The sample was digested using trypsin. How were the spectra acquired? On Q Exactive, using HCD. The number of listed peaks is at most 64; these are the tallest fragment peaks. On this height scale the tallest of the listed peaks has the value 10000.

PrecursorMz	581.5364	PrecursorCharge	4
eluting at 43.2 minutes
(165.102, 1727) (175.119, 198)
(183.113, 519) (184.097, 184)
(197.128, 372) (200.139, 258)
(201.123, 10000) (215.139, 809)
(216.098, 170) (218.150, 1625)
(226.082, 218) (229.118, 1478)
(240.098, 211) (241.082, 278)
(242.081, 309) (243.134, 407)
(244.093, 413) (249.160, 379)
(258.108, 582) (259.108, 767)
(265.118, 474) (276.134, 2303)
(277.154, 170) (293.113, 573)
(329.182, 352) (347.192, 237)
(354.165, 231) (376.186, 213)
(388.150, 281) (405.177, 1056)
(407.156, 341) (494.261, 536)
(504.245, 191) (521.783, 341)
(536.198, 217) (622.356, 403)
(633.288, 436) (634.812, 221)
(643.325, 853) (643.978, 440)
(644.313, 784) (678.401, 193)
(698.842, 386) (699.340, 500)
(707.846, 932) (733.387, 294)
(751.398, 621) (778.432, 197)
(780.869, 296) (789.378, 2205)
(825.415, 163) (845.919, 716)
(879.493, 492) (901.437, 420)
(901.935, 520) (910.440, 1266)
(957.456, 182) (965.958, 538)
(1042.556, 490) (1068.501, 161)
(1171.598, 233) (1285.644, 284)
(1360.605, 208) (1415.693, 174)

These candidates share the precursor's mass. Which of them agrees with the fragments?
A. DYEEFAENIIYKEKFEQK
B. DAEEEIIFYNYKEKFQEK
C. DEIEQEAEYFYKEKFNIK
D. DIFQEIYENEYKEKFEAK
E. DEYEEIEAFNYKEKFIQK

It is D, DIFQEIYENEYKEKFEAK.

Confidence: secure, 99%
Peak annotations:
m/z 218.150: y2
m/z 347.192: y3
m/z 494.261: y4
m/z 622.356: y5
m/z 751.398: y6
m/z 879.493: y7
m/z 1042.556: y8
m/z 521.783: y8++
m/z 1171.598: y9
m/z 1285.644: y10
m/z 643.325: y10++
m/z 707.846: y11++
m/z 789.378: y12++
m/z 845.919: y13++
m/z 910.440: y14++
m/z 229.118: b2
m/z 376.186: b3
m/z 504.245: b4
m/z 633.288: b5
m/z 200.139: y2-H2O
m/z 329.182: y3-H2O
m/z 733.387: y6-H2O
m/z 634.812: y10-NH3++
m/z 698.842: y11-H2O++
m/z 699.340: y11-NH3++
m/z 780.869: y12-NH3++
m/z 901.437: y14-H2O++
m/z 901.935: y14-NH3++
m/z 965.958: y15-NH3++
m/z 201.123: a2
m/z 215.139: internal EI-CO
m/z 216.098: internal EN-CO
m/z 226.082: internal EN-H2O
m/z 240.098: internal QE-H2O
m/z 243.134: internal EI
m/z 244.093: internal EN
m/z 249.160: internal IY-CO
m/z 258.108: internal QE
m/z 265.118: internal YE-CO
m/z 276.134: internal FQ
m/z 277.154: internal IY
m/z 293.113: internal YE
m/z 405.177: internal FQE
m/z 407.156: internal YEN
m/z 536.198: internal YENE